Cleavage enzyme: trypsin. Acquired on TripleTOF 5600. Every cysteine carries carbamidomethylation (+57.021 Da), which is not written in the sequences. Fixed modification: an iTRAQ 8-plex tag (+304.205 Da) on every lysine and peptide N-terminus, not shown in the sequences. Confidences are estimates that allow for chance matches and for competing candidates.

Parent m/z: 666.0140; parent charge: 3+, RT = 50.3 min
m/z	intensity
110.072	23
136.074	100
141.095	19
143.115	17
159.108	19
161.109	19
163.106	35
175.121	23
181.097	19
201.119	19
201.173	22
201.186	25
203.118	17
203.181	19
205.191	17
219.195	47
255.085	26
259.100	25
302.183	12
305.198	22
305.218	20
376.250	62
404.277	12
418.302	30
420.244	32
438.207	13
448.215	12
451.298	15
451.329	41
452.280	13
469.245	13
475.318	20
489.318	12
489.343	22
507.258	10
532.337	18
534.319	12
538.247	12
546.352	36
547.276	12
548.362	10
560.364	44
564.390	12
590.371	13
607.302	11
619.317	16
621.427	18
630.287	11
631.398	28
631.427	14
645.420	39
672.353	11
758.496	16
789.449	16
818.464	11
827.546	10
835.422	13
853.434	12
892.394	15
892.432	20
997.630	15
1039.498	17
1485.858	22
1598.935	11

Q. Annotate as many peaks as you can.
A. 175.121 [y1 +R] | 619.317 [y5] | 892.432 [y8 +GSE] | 1039.498 [y9 +F] | 376.250 [b1 +A] | 489.343 [b2 +L] | 560.364 [b3 +A] | 631.398 [b4 +A] | 438.207 [y8-NH3++] | 136.074 [immonium Y]

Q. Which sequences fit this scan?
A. ALAAYYFGSEEAMIR
Est. probability: 0.99
Alternatives: n/a

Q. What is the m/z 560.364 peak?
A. m/z 560.364 is assigned as b3, that is, the first 3 residues (ALA), charge 1+.